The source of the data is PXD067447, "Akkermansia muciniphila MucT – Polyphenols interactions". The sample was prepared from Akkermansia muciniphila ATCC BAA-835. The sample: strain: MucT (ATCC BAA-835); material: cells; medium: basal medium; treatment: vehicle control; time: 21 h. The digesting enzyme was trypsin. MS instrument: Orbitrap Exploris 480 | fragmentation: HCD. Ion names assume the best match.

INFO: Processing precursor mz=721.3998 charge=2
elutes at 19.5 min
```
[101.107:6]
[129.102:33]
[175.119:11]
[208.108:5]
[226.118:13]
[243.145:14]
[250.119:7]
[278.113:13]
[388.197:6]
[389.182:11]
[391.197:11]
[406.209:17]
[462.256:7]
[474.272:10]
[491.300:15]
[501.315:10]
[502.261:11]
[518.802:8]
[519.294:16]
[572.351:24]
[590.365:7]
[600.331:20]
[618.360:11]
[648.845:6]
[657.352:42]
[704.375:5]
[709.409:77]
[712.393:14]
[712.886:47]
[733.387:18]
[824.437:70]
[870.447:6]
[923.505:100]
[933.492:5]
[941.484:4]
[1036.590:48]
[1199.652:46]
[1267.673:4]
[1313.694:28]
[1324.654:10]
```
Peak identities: 175.119 y1, 501.315 y4, 572.351 y5, 709.409 y6, 824.437 y7, 923.505 y8, 462.256 y8++, 1036.590 y9, 518.802 y9++, 1199.652 y10, 600.331 y10++, 1313.694 y11, 657.352 y11++, 243.145 b2, 406.209 b3, 519.294 b4, 618.360 b5, 733.387 b6, 870.447 b7, 941.484 b8, 1267.673 b11, 226.118 b2-NH3, 388.197 b3-H2O, 389.182 b3-NH3, 502.261 b4-NH3, 101.107 a1, 491.300 a4, 590.365 a5, 712.393 parent-H2O++, 712.886 parent-NH3++, 250.119 int NY-CO, 278.113 int NY, 391.197 int NYI
Proposed peptide: KNYIVDHALNVR
Assignment confidence: confident
Molecular formula: C64H104N20O18; Calculated mass: 1440.7837 Da; Precursor mass error: +0.9 ppm; Matched intensity: 91%; Backbone bonds with an ion: 9 of 11; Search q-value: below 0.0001; Protein: DNA gyrase subunit B (gyrB, B2URM5); Position in protein: 837-848; Residues the ladder does not order: L9-V11